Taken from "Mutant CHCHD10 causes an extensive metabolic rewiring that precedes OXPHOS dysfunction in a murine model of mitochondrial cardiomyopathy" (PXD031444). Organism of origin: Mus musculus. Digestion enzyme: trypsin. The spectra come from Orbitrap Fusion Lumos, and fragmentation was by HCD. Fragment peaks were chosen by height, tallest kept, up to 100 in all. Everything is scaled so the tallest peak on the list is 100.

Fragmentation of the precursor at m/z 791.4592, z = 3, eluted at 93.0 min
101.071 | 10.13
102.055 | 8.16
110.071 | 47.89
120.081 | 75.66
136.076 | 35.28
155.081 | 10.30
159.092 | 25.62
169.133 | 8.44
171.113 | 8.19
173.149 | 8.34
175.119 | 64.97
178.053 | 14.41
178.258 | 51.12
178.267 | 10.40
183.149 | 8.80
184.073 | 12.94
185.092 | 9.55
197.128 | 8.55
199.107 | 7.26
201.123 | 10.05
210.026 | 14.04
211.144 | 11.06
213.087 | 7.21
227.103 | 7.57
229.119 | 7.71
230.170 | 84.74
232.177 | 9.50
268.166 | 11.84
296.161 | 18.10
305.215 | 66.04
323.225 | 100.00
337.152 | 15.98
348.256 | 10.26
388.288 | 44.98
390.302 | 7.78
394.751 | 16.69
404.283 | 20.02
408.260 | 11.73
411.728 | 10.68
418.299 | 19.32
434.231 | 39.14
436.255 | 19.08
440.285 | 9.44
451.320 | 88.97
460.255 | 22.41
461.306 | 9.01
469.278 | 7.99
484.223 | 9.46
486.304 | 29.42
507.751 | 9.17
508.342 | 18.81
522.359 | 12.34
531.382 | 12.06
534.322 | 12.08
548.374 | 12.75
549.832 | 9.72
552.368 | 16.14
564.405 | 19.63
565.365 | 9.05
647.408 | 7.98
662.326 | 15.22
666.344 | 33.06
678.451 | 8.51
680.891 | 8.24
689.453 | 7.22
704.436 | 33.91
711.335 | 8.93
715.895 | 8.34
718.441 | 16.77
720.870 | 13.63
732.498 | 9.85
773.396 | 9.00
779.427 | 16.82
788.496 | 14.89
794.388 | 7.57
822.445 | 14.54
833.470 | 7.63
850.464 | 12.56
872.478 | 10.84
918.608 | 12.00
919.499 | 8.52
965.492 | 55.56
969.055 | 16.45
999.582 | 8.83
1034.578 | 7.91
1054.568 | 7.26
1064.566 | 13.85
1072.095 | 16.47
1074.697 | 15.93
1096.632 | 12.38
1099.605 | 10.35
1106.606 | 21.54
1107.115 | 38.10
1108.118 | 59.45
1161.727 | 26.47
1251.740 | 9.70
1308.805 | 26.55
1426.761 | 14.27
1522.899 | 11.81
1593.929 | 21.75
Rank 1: [TMTpro]-MTELADVFSGVK[TMTpro]PLTR (99%)
Molecular formula: C94[13C]14H180N22[15N]4O30S | Monoisotopic mass: 2371.3430 Da | Precursor mass error: +5.4 ppm | Intensity explained: 29% | Bonds covered: 11 of 15 | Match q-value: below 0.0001 | Source protein: WASH complex subunit 5 (Washc5, Q8C2E7) | Protein positions: 450-465 | Organism: Mus musculus | Neutral mass: 2371.356 Da | Order not shown by the fragments: T2-E3, G10-V11, P13-T15
Ions assigned:
102.055	imm. E
120.081	imm. F
175.119	y1
305.215	cleaved tag
408.260	a1
436.255	b1
469.278	y4-17
486.304	y4
666.344	b3
704.436	y10(2+)
779.427	b4
850.464	b5
918.608	y5
965.492	b6
969.055	y15(2+)
1064.566	b7
1074.697	y7
1161.727	y8
1308.805	y9
1522.899	y11
1593.929	y12